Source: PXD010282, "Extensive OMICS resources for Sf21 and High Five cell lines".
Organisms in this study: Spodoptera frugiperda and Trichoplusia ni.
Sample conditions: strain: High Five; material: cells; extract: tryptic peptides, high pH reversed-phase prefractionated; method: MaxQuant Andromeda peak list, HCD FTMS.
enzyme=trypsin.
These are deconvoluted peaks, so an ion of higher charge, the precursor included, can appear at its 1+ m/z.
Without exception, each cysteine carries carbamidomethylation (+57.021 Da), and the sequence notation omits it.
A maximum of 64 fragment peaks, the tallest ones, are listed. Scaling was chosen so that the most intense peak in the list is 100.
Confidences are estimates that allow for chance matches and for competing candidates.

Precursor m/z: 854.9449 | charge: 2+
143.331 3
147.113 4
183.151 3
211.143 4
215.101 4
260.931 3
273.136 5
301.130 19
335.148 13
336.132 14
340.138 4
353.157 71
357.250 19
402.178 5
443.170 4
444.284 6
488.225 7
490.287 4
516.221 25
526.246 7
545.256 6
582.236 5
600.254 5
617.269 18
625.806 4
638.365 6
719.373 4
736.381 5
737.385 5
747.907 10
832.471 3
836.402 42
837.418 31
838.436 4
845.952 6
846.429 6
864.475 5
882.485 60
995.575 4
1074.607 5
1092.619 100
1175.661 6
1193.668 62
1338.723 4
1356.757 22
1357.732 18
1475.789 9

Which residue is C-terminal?
K, lysine.

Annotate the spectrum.
y1+: 147.113
y3+: 357.250
y4+: 444.284
y6+: 638.365
y8+: 882.485
y9+: 995.575
y10+: 1092.619
y11+: 1193.668
b3+: 353.157
b4+: 516.221
b5+: 617.269
y8-H2O+: 864.475
y10-H2O+: 1074.607
y11-H2O+: 1175.661
y12-H2O+: 1338.723
y13-H2O+: 1475.789
b3-H2O+: 335.148
b3-NH3+: 336.132
a4+: 488.225
precursor-NH3++: 846.429
int. PL-CO: 183.151
int. PL: 211.143
int. HY-CO: 273.136
int. HY: 301.130
int. HYT: 402.178
int. PFGHS: 526.246

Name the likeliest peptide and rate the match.
TNHYTPLPFGHSPLK [0.99]

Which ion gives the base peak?
You are looking at y10+ at m/z 1092.619, which corresponds to the last 10 residues (PLPFGHSPLK), charge 1+.

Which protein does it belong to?
H/ACA ribonucleoprotein complex subunit 4 (LOC118278586, A0A2H1VJ55, Spodoptera frugiperda), residues 65 to 79 (shared; other genes: 1).